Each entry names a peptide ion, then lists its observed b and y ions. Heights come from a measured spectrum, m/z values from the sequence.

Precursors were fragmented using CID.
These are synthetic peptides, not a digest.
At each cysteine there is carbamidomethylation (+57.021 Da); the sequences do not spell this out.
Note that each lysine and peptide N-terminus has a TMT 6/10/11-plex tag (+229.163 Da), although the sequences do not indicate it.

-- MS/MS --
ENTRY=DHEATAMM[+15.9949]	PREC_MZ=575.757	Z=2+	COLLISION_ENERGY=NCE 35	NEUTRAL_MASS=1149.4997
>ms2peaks
166.053: 8 y1
297.094: 40 y2
341.672: 6 b4 2+
345.197: 3 b1
368.131: 11 y3
392.195: 20 b5 2+
427.714: 100 b6 2+
469.179: 12 y4
482.256: 9 b2
493.234: 39 b7 2+
540.216: 6 y5
611.299: 11 b3
669.258: 2 y6
682.336: 28 b4
783.383: 31 b5
806.317: 1 y7
854.421: 64 b6
985.461: 52 b7

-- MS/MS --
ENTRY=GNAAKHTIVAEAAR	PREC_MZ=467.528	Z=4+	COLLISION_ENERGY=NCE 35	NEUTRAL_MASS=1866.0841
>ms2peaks
175.119: 6 y1
246.156: 1 y2
308.674: 3 y6 2+
317.193: 12 y3
346.547: 31 b6 3+
365.216: 36 y7 2+
380.229: 100 b7 3+
401.235: 3 b2
415.740: 3 y8 2+
417.924: 43 b8 3+
442.268: 7 y10 3+
446.236: 38 y4
450.787: 56 b5 2+
472.272: 3 b3
474.626: 4 b10 3+
484.270: 3 y9 2+
517.273: 61 y5
519.316: 39 b6 2+
541.319: 10 b12 3+
543.309: 3 b4
564.998: 21 b13 3+
569.840: 8 b7 2+
616.341: 82 y6
626.382: 7 b8 2+
662.899: 1 y10 2+
675.917: 3 b9 2+
729.425: 19 y7
830.473: 6 y8

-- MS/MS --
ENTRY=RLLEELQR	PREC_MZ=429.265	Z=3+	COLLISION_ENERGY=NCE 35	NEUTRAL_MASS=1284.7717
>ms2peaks
175.119: 20 y1
193.639: 9 b1 2+
208.634: 2 y3 2+
250.181: 8 b2 2+
303.178: 12 y2
306.723: 10 b3 2+
371.245: 43 b4 2+
386.271: 17 b1
394.219: 2 y6 2+
416.262: 37 y3
435.766: 47 b5 2+
450.761: 1 y7 2+
492.308: 58 b6 2+
499.355: 2 b2
545.304: 41 y4
556.337: 100 b7 2+
612.439: 1 b3
674.347: 18 y5
787.431: 5 y6
870.525: 2 b5
900.515: 2 y7
983.609: 5 b6